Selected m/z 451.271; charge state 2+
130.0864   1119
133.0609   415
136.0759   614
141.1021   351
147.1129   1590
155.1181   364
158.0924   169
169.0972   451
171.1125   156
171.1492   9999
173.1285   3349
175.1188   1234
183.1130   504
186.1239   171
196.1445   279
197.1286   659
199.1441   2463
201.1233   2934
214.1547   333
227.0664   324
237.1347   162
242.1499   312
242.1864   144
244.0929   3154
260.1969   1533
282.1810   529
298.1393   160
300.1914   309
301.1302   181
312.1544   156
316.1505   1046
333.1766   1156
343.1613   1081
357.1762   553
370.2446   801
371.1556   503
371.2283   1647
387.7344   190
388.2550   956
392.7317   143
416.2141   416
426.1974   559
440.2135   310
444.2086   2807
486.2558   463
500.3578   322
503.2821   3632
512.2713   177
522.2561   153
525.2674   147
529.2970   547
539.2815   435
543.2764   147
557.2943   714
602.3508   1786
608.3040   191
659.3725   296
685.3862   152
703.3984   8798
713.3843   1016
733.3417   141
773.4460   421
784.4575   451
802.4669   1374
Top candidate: VVTVDQIK (0.99)
Modified residues: none; Molecular formula: C40H72N10O13; Bonds covered: 7 of 7; Source protein: Uridine-cytidine kinase C (KK1_002994, A0A151SPK0); Position in protein: 257-264; Taxon: Cajanus cajan; Measured neutral mass: 900.527 Da; Residues whose order the peaks leave open: none
Interpreted peaks:
y(1)-NH3+	130.0864
y(1)+	147.1129
a(2)+	171.1492
int. VT-CO	173.1285
int. VT-H2O	183.1130
b(2)+	199.1441
int. VT	201.1233
int. QI-CO	214.1547
int. QI	242.1499
y(2)-H2O+	242.1864
int. DQ	244.0929
y(2)+	260.1969
b(3)-H2O+	282.1810
int. TVD-H2O	298.1393
b(3)+	300.1914
int. TVD	316.1505
int. VDQ	343.1613
int. DQI	357.1762
y(3)-H2O+	370.2446
y(3)-NH3+	371.2283
y(3)+	388.2550
y(7)-H2O++	392.7317
int. TVDQ	444.2086
y(4)-NH3+	486.2558
y(4)+	503.2821
y(5)+	602.3508
y(6)-H2O+	685.3862
y(6)+	703.3984
y(7)-H2O+	784.4575
y(7)+	802.4669

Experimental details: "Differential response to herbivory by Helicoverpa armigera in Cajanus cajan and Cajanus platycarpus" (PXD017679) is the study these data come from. The analysed material came from Cajanus cajan. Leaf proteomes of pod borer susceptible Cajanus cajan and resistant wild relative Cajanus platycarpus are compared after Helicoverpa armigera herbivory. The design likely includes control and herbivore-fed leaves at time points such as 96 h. Recorded for this sample: material: leaf. Enzyme: trypsin. Mass spectrometer: Q Exactive HF.